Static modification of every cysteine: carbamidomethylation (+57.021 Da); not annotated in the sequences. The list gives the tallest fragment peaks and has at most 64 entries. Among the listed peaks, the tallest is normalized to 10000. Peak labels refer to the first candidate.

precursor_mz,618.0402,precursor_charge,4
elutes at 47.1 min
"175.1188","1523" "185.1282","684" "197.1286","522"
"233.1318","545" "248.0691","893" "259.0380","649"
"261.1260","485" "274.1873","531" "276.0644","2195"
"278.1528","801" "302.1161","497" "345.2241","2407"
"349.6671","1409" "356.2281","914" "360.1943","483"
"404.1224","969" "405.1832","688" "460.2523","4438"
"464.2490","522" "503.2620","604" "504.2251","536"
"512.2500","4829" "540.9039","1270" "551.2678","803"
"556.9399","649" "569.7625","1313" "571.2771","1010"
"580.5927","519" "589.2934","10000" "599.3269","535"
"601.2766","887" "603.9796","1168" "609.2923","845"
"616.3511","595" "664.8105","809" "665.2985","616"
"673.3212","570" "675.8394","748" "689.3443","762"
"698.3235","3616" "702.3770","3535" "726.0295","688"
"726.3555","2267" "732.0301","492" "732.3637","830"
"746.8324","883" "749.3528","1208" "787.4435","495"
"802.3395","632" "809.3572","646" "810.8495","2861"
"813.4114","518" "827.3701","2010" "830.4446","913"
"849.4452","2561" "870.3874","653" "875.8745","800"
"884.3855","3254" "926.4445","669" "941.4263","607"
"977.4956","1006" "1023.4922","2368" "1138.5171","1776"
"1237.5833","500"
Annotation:
* 175.1188 = y1 +R
* 274.1873 = y2 +V
* 345.2241 = y3 +A
* 460.2523 = y4 +D
* 589.2934 = y5 +E
* 702.3770 = y6 +L
* 849.4452 = y7 +F
* 977.4956 = y8 +Q
* 689.3443 = y17^3
* 732.0301 = y18^3 +Q
* 276.0644 = b2 +DC
* 404.1224 = b3 +Q
* 810.8495 = b13^2
* 540.9039 = b13^3
* 884.3855 = b14^2 +F
* 571.2771 = y5-18
* 802.3395 = b13-17^2
* 875.8745 = b14-17^2
* 248.0691 = a2
* 732.3637 = y18^3 M+1
Peptide: DCQLNAHKD(-h2o)HQYQFLEDAVR 75%; else something else 25%

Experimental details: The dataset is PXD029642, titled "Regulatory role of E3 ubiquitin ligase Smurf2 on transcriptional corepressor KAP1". The specimen is from Homo sapiens. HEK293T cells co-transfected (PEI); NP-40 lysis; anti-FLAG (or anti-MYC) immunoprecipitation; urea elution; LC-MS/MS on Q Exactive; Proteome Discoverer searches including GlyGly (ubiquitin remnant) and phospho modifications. Experimental condition: strain: HEK293T; material: cells; genotype: FLAG-KAP1 overexpression. Digestion enzyme: trypsin. Mass spectrometer Q Exactive, fragmentation HCD.